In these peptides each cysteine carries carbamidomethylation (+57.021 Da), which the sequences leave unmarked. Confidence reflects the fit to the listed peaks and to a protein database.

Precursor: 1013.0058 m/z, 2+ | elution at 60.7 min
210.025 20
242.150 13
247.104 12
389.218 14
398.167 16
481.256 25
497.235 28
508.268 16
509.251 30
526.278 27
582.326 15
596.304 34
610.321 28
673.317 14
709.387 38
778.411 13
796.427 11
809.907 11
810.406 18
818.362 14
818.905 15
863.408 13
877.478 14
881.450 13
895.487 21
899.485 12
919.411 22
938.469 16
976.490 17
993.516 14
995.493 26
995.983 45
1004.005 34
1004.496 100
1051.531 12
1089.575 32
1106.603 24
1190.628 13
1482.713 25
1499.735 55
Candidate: QLFHPEQLITGKEDAANN - 70% or QIFHPEQLITGKEDAANN - 15%
Measured neutral mass: 2023.997 Da
Peak labels (best match): 242.15 is b_2 | 247.10 is y_2 | 389.22 is b_3 | 508.27 is b_4-H2O | 509.25 is b_4-NH3 | 526.28 is b_4 | 810.41 is b_14-NH3²⁺ | 818.36 is y_8 | 863.41 is b_7-NH3 | 881.45 is b_16-NH3²⁺ | 919.41 is y_9 | 938.47 is b_17-NH3²⁺ | 976.49 is b_8-NH3 | 993.52 is b_8 | 1004.01 is p-H2O²⁺ | 1004.50 is p-NH3²⁺ | 1089.58 is b_9-NH3 | 1106.60 is b_9 | 1190.63 is b_10-NH3 | 1482.71 is y_14-NH3 | 1499.74 is y_14

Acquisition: The specimen is from Homo sapiens. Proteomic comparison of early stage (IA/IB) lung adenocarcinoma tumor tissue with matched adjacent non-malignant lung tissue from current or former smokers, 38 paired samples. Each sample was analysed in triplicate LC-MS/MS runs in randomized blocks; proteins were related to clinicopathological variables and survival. The technique used to fragment the peptides was HCD.